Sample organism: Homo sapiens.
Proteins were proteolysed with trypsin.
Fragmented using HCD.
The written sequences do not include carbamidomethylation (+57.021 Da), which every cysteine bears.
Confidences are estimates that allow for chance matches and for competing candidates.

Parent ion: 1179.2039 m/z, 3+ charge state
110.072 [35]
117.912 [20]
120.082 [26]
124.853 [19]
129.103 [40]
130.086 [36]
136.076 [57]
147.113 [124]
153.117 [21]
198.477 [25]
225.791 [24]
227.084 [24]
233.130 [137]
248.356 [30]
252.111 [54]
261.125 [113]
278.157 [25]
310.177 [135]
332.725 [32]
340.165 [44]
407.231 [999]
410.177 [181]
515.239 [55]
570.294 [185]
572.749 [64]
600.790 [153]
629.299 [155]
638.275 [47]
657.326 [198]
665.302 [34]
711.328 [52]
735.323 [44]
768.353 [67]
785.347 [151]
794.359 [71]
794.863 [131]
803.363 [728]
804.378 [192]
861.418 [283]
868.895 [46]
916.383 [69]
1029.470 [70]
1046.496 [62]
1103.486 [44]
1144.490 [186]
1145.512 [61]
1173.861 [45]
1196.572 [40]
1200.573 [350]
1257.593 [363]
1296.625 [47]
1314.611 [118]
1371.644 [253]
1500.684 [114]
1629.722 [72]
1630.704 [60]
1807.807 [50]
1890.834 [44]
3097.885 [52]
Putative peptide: HNSAPMFMLDLYNAMAVEEGGGPGGQGFSYPYK
Confidence in the match: 99%
Lower-ranked matches: -
Molecular formula: C158H227N39O48S3
Mass error: +6.1 ppm
Intensity explained: 86%
Backbone bonds with an ion: 23 of 32
Residues whose order the peaks leave open: H1-N2, S3-A4, P5-M6, Y12-A14, P23-G24, G25-Q26, G27-F28
Fragment annotation:
immonium H 110.07
immonium F 120.08
y(1)-H2O 129.10
y(1)-NH3 130.09
immonium Y 136.08
y(1) 147.11
int(YP-CO) 233.13
b(2) 252.11
int(YP) 261.13
y(2) 310.18
int(PGGQ) 340.17
y(3) 407.23
b(4) 410.18
b(9)++ 515.24
y(4) 570.29
b(10)++ 572.75
y(11)++ 600.79
b(11)++ 629.30
b(6) 638.28
y(5) 657.33
int(PMFMLD) 735.32
b(7) 785.35
b(14)-H2O++ 794.36
b(14)-NH3++ 794.86
b(14)++ 803.36
y(7) 861.42
b(15)++ 868.90
b(8) 916.38
b(9) 1029.47
y(9) 1046.50
b(10) 1144.49
y(11) 1200.57
b(11) 1257.59
y(13) 1314.61
y(14) 1371.64
y(15) 1500.68
y(16) 1629.72
b(16) 1807.81